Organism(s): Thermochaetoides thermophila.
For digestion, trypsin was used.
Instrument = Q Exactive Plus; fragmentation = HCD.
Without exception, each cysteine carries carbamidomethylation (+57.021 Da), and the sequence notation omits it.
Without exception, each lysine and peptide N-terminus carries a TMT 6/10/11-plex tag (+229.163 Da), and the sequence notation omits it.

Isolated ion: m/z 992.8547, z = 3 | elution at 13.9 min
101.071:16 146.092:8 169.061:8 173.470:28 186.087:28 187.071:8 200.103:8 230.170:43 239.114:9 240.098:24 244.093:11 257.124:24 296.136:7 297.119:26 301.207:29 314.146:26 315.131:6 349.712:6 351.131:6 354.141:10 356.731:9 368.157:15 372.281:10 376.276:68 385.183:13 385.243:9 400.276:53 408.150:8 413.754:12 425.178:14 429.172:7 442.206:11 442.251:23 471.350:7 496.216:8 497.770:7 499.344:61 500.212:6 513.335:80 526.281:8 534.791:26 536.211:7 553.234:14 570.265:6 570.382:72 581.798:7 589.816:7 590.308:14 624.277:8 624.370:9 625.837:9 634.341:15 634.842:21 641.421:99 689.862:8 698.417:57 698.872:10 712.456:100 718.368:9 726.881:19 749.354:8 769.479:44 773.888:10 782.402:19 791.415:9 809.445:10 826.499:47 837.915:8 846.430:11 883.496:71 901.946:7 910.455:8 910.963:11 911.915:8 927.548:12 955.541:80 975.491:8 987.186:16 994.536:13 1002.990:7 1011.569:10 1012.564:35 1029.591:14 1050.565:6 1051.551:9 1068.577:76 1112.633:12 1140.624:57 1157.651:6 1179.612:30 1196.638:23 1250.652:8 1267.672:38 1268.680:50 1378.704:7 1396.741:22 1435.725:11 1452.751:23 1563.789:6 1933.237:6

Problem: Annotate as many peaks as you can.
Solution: immonium Q = 101.07; int(GE-H2O) = 169.06; int(GQ) = 186.09; int(GE) = 187.07; int(QA) = 200.10; intact tag = 230.17; int(GGE) = 244.09; int(QQ) = 257.12; int(EGQ-H2O) = 297.12; b1 = 301.21; int(GQQ) = 314.15; int(EGQ) = 315.13; y4++ = 349.71; a2 = 372.28; y1 = 376.28; int(QQQ) = 385.18; b2 = 400.28; int(GQQQ) = 442.21; y6++ = 442.25; a3 = 471.35; y7-NH3++ = 497.77; b3 = 499.34; y2 = 513.34; y8-NH3++ = 526.28; y8++ = 534.79; b4 = 570.38; y9-NH3++ = 590.31; y3-NH3 = 624.37; y10++ = 634.34; y10++ M+1 = 634.84; b5 = 641.42; y11-NH3++ = 689.86; y4 = 698.42; b6 = 712.46; y12-NH3++ = 718.37; y12++ = 726.88; b7 = 769.48; y13-NH3++ = 782.40; y5-NH3 = 809.45; b8 = 826.50; y14-NH3++ = 846.43; y6 = 883.50; y15-NH3++ = 910.46; y15-NH3++ M+1 = 910.96; a9 = 927.55; b9 = 955.54; parent-NH3+++ = 987.19; y17-NH3++ = 1002.99; b10 = 1012.56; y8-NH3 = 1051.55; y8 = 1068.58; a11 = 1112.63; b11 = 1140.62; y9-NH3 = 1179.61; y9 = 1196.64; y10 = 1267.67; b12 = 1268.68; b13 = 1396.74; y12-NH3 = 1435.73; y12 = 1452.75

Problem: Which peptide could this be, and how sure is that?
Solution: AVVAAAGGEGQQQQGQAQGQGQGQHK
Assignment confidence: firm, 99%
Also possible: none

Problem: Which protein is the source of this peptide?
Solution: RRM domain-containing protein (CTHT_0002050, G0RZ83, Chaetomium thermophilum), residues 716 to 741.

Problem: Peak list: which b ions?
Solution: b1, b2, b3, b4, b5, b6, b7, b8, b9, b10, b11, b12 and b13.

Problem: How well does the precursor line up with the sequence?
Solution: The mass error is +3.2 ppm, as the calculated m/z is 992.8515.

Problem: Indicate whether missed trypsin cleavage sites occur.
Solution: No site was missed.